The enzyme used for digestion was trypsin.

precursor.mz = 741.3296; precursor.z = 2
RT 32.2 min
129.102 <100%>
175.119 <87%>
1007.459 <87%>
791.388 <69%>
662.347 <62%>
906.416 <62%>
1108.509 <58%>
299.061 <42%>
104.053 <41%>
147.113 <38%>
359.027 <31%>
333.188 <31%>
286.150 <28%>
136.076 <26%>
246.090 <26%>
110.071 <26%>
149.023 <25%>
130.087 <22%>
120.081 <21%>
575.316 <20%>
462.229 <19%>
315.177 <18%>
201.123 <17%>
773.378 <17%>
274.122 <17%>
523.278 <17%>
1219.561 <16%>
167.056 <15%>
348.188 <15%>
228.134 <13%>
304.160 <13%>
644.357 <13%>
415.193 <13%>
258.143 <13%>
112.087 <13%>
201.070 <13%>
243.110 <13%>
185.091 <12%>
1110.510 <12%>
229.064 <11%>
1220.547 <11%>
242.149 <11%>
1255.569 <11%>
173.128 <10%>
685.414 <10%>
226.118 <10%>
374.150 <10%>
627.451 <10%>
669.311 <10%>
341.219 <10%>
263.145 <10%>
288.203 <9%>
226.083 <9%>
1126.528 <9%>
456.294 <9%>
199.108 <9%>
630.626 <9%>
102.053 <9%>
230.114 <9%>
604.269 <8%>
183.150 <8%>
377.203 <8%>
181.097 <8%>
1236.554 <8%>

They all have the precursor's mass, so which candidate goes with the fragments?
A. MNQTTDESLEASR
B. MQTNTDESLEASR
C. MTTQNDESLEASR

Answer: A
Count of matched b and y ions: 12 for A, 8 for B and 7 for C.

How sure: very high, 99%
Labelled peaks: 175.119 = y1+, 1007.459 = y9+, 791.388 = y7+, 662.347 = y6+, 906.416 = y8+, 1108.509 = y10+, 104.053 = M immonium, 333.188 = y3+, 246.090 = b2+, 575.316 = y5+, 462.229 = y4+, 315.177 = y3-H2O+, 201.123 = internal-SL, 773.378 = y7-H2O+, 1219.561 = y11-NH3+, 112.087 = R-NH3 immonium, 243.110 = internal-NQ, 229.064 = b2-NH3+, 173.128 = internal-SL-CO, 374.150 = b3+, 230.114 = internal-QT, 1236.554 = y11+